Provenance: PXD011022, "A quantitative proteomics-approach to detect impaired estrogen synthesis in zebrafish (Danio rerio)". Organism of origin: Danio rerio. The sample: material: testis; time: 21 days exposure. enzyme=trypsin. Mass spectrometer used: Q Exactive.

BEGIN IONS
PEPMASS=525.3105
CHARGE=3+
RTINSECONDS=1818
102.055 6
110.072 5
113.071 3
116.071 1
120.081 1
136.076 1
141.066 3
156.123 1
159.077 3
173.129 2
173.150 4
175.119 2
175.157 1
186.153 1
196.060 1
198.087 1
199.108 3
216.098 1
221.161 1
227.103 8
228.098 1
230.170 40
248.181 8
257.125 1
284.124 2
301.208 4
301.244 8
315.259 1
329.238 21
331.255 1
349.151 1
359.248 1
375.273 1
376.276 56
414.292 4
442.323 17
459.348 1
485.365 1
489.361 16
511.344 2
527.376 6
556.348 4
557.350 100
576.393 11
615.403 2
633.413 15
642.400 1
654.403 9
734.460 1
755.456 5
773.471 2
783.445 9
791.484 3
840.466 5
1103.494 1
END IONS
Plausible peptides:
#1 [TMT6plex]-VLDPEGTGSIK[TMT6plex]: 99%
Error: -2.0 ppm | Bond coverage: 10 of 10 | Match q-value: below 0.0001 | Species: Danio rerio
Assigned peaks: 102.055 [imm. E] | 141.066 [int GT-H2O] | 159.077 [int GT] | 198.087 [int GTG-H2O] | 199.108 [int PE-CO] | 216.098 [int GTG] | 227.103 [int PE] | 230.170 [whole tag] | 284.124 [int PEG] | 301.244 [a_1] | 329.238 [b_1] | 359.248 [y_1-NH3] | 376.276 [y_1] | 442.323 [b_2] | 489.361 [y_2] | 557.350 [b_3] | 576.393 [y_3] | 615.403 [y_4-H2O] | 633.413 [y_4] | 654.403 [b_4] | 734.460 [y_5] | 773.471 [y_6-H2O] | 783.445 [b_5] | 791.484 [y_6] | 840.466 [b_6]